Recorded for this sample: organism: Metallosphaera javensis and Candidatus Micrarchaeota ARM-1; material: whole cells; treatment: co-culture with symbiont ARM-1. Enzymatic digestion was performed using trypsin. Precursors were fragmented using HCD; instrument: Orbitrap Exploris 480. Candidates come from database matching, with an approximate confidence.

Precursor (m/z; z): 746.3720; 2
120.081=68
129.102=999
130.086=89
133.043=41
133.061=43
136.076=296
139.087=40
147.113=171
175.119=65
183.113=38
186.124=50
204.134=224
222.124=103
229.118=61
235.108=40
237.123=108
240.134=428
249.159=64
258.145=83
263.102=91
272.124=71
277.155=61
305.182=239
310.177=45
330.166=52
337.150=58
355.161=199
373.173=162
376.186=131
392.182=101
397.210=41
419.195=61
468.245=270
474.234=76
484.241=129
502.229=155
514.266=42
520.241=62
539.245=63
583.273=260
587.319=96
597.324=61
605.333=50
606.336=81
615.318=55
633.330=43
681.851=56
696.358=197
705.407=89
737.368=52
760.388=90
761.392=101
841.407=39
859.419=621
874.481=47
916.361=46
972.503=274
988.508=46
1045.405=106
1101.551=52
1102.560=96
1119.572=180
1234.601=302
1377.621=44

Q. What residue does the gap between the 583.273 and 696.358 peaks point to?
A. Gap 113.085: leucine or isoleucine (L/I), residue mass 113.084.

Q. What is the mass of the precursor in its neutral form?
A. That works out to 1490.729 Da: (m/z − 1.00728) × 2.

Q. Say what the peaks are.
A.
120.081: imm. F
129.102: y1-18
130.086: y1-17
136.076: imm. Y
147.113: y1
186.124: y2-18
204.134: y2
229.118: int ID
235.108: int DF-28
240.134: b2-18
249.159: int IY-28
258.145: b2
263.102: int DF
277.155: int IY
305.182: y3
355.161: b3-18
373.173: b3
376.186: int DFI
392.182: int YID
468.245: y4
502.229: b4-18
520.241: b4
583.273: y5
605.333: a5
615.318: b5-18
633.330: b5
681.851: y11(2+)
696.358: y6
737.368: prec-18(2+)
841.407: y7-18
859.419: y7
972.503: y8
1119.572: y9
1234.601: y10

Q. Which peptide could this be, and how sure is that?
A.
#1 EKDFIYIDYTGK (confidence 99%)

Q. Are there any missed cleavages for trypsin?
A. missed=1; after K2.

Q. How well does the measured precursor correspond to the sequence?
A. The computed m/z is 746.3719; the error is therefore +0.1 ppm.

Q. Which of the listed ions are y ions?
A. y1, y2, y3, y4, y5, y6, y7, y8, y9, y10 and y11.